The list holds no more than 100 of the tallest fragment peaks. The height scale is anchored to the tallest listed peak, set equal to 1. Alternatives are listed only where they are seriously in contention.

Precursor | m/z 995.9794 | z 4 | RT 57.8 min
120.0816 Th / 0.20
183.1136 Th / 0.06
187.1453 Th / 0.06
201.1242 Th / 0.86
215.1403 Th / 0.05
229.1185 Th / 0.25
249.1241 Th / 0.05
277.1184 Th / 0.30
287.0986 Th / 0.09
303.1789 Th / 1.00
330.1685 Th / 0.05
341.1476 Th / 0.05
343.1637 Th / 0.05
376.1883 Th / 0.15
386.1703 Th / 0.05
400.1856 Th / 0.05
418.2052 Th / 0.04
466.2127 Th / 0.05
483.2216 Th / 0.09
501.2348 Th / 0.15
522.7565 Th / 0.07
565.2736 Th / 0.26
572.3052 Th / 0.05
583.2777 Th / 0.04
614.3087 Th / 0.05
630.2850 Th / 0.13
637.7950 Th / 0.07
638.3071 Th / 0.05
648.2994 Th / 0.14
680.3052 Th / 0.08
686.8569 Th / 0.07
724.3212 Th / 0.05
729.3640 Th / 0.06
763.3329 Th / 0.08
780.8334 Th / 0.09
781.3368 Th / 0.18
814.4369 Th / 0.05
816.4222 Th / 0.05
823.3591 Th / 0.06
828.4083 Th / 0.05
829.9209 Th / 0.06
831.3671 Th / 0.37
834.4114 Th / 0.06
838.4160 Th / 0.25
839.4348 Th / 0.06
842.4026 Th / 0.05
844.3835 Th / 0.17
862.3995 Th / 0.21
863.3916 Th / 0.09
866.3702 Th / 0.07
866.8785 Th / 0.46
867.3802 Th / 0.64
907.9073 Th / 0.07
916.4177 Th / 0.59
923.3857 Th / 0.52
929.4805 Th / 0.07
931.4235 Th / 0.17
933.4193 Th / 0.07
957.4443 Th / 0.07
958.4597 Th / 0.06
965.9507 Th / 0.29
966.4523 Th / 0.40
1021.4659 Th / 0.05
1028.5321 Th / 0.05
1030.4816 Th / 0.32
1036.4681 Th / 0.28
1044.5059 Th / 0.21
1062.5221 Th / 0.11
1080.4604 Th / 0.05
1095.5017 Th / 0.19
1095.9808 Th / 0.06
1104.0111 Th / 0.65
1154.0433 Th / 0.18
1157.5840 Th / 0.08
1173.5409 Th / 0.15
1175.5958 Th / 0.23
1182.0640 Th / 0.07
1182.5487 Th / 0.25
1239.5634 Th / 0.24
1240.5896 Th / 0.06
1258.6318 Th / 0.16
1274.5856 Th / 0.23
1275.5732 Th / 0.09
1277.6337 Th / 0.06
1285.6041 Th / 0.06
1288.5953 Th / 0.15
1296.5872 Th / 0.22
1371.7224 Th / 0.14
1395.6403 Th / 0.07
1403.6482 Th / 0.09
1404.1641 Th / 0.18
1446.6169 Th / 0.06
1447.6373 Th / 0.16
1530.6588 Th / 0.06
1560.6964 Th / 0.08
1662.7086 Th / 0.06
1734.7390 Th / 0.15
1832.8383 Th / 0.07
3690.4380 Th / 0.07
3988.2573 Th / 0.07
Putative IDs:
1. DLGGGTFDVSLLTIDNGVFEVVATNGDTHLGGEDFDQR, 99%
Formula: C172H262N46O63
Precursor error: +4.3 ppm
Species: Homo sapiens
Neutral mass: 3979.888 Da
Stretches of unproven order: D1-L2, S10-L11, T13-I14, D15-N16, G17-V18, G26-D27, G32-E33, Q37-R38
Ion assignments: 120.0816 = immonium F | 187.1453 = LT-CO internal | 201.1242 = a2+ | 215.1403 = LT internal | 229.1185 = b2+ | 249.1241 = TF internal | 277.1184 = FE internal | 287.0986 = DNG internal | 303.1789 = y2+ | 330.1685 = TID internal | 343.1637 = b4+ | 376.1883 = VFE internal | 386.1703 = DNGV internal | 400.1856 = b5+ | 418.2052 = y3+ | 483.2216 = b6-H2O+ | 501.2348 = b6+ | 565.2736 = y4+ | 630.2850 = b7-H2O+ | 637.7950 = y11++ | 648.2994 = b7+ | 680.3052 = y5+ | 763.3329 = b8+ | 780.8334 = y14++ | 831.3671 = y15++ | 844.3835 = b9-H2O+ | 862.3995 = b9+ | 866.3702 = y7+ | 866.8785 = y16++ | 867.3802 = y16++ isotope | 907.9073 = y17-NH3++ | 916.4177 = y17++ | 923.3857 = y8+ | 931.4235 = b10-H2O+ | 957.4443 = y18-NH3++ | 965.9507 = y18++ | 966.4523 = y18++ isotope | 1021.4659 = y19-H2O++ | 1030.4816 = y19++ | 1036.4681 = y9+ | 1044.5059 = b11-H2O+ | 1062.5221 = b11+ | 1095.5017 = y20-NH3++ | 1104.0111 = y20++ | 1157.5840 = b12-H2O+ | 1173.5409 = y10+ | 1175.5958 = b12+ | 1182.0640 = y22++ | 1258.6318 = b13-H2O+ | 1274.5856 = y11+ | 1296.5872 = y24++ | 1371.7224 = b14-H2O+ | 1403.6482 = y26++ | 1446.6169 = y13+ | 1560.6964 = y14+

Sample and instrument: Species of origin: Homo sapiens. The technique used to fragment the peptides was HCD.